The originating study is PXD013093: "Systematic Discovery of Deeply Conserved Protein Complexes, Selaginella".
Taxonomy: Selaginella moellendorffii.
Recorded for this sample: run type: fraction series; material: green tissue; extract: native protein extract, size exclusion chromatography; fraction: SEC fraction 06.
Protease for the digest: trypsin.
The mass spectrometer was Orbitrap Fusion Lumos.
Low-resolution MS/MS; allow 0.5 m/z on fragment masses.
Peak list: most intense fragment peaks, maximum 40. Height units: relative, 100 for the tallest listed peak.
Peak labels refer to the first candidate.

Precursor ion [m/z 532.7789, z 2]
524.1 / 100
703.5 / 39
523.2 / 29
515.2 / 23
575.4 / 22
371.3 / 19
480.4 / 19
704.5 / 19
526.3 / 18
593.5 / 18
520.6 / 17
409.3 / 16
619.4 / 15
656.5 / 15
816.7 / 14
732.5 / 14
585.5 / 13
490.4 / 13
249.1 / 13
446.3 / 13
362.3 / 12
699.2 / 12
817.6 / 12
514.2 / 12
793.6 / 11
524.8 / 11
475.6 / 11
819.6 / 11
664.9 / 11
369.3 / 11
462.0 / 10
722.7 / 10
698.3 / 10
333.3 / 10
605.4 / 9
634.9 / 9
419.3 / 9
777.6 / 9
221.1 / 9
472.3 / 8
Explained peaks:
y3: 333.3
y4: 446.3
y5: 575.4
y6: 703.5
y7: 816.7
b2: 249.1
b3: 362.3
b4: 490.4
b5: 619.4
b6: 732.5
b7: 819.6
b4-18: 472.3
precursor-18^2: 524.1
y6 13C: 704.5
Hits:
* (pyro)-QHIQELSAR (prob. 0.99)
Modified residues: cyclisation to pyroglutamate on the N-terminus
Molecular formula: C45H73N15O15
Calculated monoisotopic mass: 1063.5411 Da
Error: +2.1 ppm
Intensity explained: 46%
Backbone bonds with an ion: 6 of 8
Organism: Selaginella moellendorffii
Residues whose order the peaks leave open: Q1-H2, A8-R9